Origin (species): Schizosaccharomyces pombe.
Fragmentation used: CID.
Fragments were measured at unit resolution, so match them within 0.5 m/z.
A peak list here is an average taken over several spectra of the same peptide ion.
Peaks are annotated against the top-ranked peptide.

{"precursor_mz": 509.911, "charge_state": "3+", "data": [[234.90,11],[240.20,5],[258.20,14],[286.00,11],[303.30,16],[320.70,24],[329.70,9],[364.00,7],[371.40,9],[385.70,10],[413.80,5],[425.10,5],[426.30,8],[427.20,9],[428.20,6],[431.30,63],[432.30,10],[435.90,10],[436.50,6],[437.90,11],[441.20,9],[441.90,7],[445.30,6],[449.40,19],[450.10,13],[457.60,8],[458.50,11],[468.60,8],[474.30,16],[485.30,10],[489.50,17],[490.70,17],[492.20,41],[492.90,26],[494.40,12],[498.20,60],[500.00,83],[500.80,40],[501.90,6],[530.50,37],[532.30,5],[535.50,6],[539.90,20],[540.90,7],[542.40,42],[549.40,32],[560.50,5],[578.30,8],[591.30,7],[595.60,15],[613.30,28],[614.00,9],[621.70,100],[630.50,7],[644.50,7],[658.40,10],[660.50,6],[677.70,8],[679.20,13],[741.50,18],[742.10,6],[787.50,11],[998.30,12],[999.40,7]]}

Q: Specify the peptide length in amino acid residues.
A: Length: 12 residues.

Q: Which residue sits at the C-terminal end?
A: R, arginine.

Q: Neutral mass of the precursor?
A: Multiplying (m/z − 1.00728) by 3 gives a neutral mass of 1526.711 Da.

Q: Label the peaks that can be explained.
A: 303.30 = y2+; 431.30 = y3+; 530.50 = y4+; 658.40 = y5+; 329.70 = y5++; 787.50 = y6+; 458.50 = y7++; 539.90 = y8++; 741.50 = b6+; 371.40 = b6++; 435.90 = b7++; 998.30 = b8+; 500.00 = b8++; 549.40 = b9++; 449.40 = y7-H2O++; 450.10 = b4+ or y7-NH3++; 613.30 = b5+ or b10++; 432.30 = y3+ isotope; 999.40 = b8+ isotope

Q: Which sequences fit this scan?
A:
1. FSNTYQEQVQQR | confident, 99%